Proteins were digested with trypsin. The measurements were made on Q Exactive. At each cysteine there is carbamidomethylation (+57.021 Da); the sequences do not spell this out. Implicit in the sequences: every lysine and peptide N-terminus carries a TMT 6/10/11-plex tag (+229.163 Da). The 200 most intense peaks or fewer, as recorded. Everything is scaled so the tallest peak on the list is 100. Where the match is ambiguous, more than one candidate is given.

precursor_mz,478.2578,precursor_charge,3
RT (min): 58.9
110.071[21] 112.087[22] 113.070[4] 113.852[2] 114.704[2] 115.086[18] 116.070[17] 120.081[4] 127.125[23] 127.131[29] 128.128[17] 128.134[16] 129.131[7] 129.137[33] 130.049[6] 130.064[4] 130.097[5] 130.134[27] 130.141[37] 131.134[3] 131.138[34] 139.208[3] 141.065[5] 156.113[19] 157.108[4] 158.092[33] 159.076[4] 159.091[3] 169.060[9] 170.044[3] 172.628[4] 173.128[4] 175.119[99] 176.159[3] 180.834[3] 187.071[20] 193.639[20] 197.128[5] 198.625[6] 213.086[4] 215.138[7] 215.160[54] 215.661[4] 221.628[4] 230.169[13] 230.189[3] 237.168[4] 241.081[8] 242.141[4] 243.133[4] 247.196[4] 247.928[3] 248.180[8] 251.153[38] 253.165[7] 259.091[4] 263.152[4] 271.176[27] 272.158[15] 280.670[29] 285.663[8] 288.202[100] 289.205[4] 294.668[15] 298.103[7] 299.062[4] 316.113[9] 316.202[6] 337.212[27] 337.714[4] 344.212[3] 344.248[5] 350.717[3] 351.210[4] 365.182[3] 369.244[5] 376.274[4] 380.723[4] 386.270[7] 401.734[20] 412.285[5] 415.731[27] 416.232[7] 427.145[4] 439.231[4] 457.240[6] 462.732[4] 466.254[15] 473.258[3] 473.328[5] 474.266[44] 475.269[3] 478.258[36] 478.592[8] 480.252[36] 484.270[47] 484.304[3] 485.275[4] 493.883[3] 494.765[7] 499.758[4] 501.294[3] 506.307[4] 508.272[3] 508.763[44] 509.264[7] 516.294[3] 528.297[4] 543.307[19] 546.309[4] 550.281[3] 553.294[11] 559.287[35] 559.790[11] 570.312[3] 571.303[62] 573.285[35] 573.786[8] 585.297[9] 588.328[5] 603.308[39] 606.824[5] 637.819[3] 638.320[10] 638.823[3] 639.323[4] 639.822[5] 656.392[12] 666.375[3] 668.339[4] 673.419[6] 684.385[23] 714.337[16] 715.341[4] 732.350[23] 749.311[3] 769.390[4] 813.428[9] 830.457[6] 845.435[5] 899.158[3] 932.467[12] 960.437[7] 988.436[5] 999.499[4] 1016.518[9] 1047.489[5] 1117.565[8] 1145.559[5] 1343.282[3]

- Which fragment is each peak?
  y1 +R (175.119); y2 +L (288.202); y4 +GE (474.266); y5 +E (603.308); y6 +E (732.350); y7 +L (845.435); y8 +S (932.467); y9 +D (1047.489); b1 +R (386.270); b1++ (193.639); b2 +D (501.294); b2++ (251.153); b3 +S (588.328); b3++ (294.668); b4++ +L (351.210); b5 +E (830.457); b5++ (415.731); b6++ +E (480.252); b7 +G (1016.518); b7++ (508.763); b8 +E (1145.559); b8++ (573.285); y1-H2O (157.108); y1-NH3 (158.092); y2-NH3 (271.176); y4-NH3 (457.240); y5-H2O (585.297); y6-H2O (714.337); b2-NH3 (484.270); b3-NH3 (571.303); b3-H2O++ (285.663); b4-NH3 (684.385); b5-NH3 (813.428); b7-NH3 (999.499); b7-H2O++ (499.758); a8 (1117.565); prec+++ (478.258); internal EG-CO (159.076); internal EG-H2O (169.060); internal EG (187.071); internal LE-CO (215.138); internal EE-H2O (241.081); internal LE (243.133); internal EE (259.091); internal EEG-H2O (298.103); internal EEG (316.113); immonium R-NH3 (112.087); intact tag (230.169); reporter (127.125); reporter (127.131); reporter (128.128); reporter (128.134); reporter (129.131); reporter (129.137); reporter (130.134); reporter (130.141); reporter (131.134); reporter (131.138); y2 isotope (289.205); b5++ isotope (416.232); y4 isotope (475.269); prec+++ isotope (478.592); b2-NH3 isotope (485.275); b7++ isotope (509.264); b8++ isotope (573.786); y6-H2O isotope (715.341)

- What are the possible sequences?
  RDSLEEGELR - 99%